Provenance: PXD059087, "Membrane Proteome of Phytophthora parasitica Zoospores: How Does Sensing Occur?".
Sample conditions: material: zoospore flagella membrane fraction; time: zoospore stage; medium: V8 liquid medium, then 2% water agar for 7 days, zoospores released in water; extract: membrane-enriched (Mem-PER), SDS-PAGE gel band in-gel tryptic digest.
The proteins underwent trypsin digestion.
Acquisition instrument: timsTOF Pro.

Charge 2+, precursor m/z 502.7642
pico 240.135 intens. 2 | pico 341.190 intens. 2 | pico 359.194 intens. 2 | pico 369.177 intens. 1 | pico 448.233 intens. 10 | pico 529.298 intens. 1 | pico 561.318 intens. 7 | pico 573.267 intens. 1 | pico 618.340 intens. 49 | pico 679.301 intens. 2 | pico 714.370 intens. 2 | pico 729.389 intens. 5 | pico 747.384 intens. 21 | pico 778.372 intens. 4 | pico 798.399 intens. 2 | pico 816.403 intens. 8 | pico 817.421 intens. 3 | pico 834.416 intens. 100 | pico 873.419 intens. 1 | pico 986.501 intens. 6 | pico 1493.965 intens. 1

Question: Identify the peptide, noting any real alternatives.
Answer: GISEGLWSR
P(correct): 99%

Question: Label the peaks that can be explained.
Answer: {"y3": 448.233, "y4": 561.318, "y5": 618.340, "y6": 747.384, "y7": 834.416, "y7-H2O": 816.403, "b3-H2O": 240.135, "b4-H2O": 369.177}

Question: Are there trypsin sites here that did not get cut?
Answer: The peptide contains none.

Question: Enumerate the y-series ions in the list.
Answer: y3, y4, y5, y6 and y7.

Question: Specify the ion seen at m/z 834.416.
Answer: The annotation at m/z 834.416 is y7, which stands for the last 7 residues (SEGLWSR), charge 1+.

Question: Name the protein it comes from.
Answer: NADP-dependent oxidoreductase domain-containing protein (L916_03164, W2JKS6), residues 113 to 121 (shared; other genes: 9).